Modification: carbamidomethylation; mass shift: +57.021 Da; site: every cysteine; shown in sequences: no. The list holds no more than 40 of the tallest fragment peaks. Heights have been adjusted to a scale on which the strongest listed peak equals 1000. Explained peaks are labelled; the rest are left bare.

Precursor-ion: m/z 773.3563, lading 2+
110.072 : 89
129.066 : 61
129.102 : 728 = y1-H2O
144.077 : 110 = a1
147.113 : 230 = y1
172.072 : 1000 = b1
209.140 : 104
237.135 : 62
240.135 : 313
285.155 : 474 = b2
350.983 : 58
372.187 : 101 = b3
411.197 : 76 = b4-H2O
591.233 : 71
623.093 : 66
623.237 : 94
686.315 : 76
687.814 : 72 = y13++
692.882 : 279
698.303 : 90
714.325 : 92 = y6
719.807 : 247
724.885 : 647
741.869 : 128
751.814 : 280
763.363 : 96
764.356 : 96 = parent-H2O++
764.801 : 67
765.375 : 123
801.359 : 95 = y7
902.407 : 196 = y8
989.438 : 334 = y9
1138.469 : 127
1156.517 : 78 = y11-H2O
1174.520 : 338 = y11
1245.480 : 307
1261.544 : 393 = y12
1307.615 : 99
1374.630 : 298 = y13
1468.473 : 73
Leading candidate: [Carbamyl]-QLSGQSTSSDTTYK
Estimated probability: 0.99
Also possible: none found
Theoretical neutral mass: 1544.6954 Da
Mass error: +1.7 ppm
Matched intensity: 57%
Bond coverage: 8 of 13
Neutral mass: 1544.698 Da
Residues the ladder does not order: G4-Q5, S9-Y13

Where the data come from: The biological source of the sample is Homo sapiens. Sample conditions: strain: U2OS; treatment: untreated; time: 0 h; extract: His10-SUMO-2 conjugate purification (denaturing). enzyme=trypsin. Precursors were fragmented using HCD.